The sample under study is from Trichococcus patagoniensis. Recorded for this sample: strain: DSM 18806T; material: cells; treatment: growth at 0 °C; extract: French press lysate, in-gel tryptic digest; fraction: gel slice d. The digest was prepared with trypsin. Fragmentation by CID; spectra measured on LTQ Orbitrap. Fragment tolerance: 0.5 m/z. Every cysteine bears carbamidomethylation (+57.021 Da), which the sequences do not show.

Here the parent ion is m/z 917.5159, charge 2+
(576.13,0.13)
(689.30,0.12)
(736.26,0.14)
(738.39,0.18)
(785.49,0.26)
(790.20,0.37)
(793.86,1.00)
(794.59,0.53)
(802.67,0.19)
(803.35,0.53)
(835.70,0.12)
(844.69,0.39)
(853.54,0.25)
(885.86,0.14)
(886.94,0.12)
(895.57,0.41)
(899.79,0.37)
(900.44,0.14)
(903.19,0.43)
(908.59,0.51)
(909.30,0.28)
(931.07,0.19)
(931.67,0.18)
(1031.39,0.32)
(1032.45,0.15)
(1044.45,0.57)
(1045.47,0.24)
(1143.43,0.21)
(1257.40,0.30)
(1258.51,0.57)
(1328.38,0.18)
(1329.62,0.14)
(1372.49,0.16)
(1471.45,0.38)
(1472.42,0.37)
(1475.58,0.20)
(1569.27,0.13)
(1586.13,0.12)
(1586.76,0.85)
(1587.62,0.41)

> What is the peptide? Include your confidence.
TKEFANVLKNLNVDTK
Probability correct: 99%
Lower-ranked matches: none close

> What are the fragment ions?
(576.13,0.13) y5+
(689.30,0.12) y6+
(736.26,0.14) b13++
(738.39,0.18) y13++
(785.49,0.26) unknown
(790.20,0.37) b7+
(793.86,1.00) b14++ or y14-H2O++
(794.59,0.53) unknown
(802.67,0.19) y14++
(803.35,0.53) y7+
(835.70,0.12) unknown
(844.69,0.39) unknown
(853.54,0.25) unknown
(885.86,0.14) unknown
(886.94,0.12) unknown
(895.57,0.41) unknown
(899.79,0.37) unknown
(900.44,0.14) unknown
(903.19,0.43) b8+
(908.59,0.51) precursor-H2O++
(909.30,0.28) unknown
(931.07,0.19) y8+
(931.67,0.18) unknown
(1031.39,0.32) b9+
(1032.45,0.15) b9+ isotope
(1044.45,0.57) y9+
(1045.47,0.24) y9+ isotope
(1143.43,0.21) y10+
(1257.40,0.30) y11+
(1258.51,0.57) b11+
(1328.38,0.18) y12+
(1329.62,0.14) unknown
(1372.49,0.16) b12+
(1471.45,0.38) b13+
(1472.42,0.37) b13+ isotope
(1475.58,0.20) y13+
(1569.27,0.13) unknown
(1586.13,0.12) unknown
(1586.76,0.85) b14+
(1587.62,0.41) b14+ isotope

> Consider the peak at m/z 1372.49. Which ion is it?
At m/z 1372.49: b12+, corresponding to the first 12 residues (TKEFANVLKNLN), charge 1+.

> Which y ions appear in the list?
y5, y6, y7, y8, y9, y10, y11, y12, y13 and y14.

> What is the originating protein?
Large ribosomal subunit protein uL4 (rplD, A0A2T5IP90), residues 136 to 151.